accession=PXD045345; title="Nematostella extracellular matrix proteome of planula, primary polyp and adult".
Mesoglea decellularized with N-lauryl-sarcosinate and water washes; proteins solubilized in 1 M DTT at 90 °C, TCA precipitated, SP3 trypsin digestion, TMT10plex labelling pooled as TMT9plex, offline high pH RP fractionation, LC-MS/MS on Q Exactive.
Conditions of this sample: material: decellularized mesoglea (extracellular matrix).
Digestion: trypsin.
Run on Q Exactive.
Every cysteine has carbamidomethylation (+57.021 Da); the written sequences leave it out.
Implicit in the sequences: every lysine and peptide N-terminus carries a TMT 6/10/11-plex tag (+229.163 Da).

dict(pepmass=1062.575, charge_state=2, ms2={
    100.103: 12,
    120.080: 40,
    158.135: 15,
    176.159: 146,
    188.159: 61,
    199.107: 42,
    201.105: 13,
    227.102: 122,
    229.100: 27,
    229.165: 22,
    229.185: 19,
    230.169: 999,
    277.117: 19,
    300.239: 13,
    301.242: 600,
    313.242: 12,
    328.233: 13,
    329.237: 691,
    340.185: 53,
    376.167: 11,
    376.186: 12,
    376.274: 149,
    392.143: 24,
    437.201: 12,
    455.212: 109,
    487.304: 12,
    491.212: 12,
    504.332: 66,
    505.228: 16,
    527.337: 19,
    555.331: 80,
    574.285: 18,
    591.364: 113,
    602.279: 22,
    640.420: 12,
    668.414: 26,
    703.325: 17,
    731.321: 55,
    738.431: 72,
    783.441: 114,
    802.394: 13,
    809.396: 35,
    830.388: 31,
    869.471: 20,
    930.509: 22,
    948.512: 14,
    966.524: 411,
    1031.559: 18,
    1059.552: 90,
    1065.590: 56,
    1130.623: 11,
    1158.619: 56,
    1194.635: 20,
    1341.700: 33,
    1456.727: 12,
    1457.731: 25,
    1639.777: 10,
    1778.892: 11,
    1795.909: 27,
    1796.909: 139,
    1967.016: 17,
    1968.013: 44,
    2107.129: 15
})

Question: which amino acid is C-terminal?
Lysine [K].

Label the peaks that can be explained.
120.080  F immonium
199.107  internal PE-CO
201.105  internal PM-CO
227.102  internal PE
229.100  internal PM
230.169  tag ion
277.117  internal FE
301.242  a1
329.237  b1
340.185  internal PEL
376.167  internal PMF
376.186  internal LDF
376.274  y1
392.143  internal DFE
455.212  internal PELD
487.304  y2-NH3
491.212  internal DFEV
504.332  y2
505.228  internal ELDF
527.337  a3
555.331  b3
591.364  y3
602.279  internal PELDF
640.420  a4
668.414  b4
731.321  internal PELDFE
738.431  y4
783.441  b5
869.471  y5
930.509  b6
948.512  y6-H2O
966.524  y6
1031.559  a7
1059.552  b7
1065.590  y7
1130.623  a8
1158.619  b8
1194.635  y8
1341.700  y9
1456.727  y10
1778.892  y13-NH3
1795.909  y13

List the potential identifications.
VPELDFEVPMFSQK
Estimated probability: 99%

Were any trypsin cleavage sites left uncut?
Zero.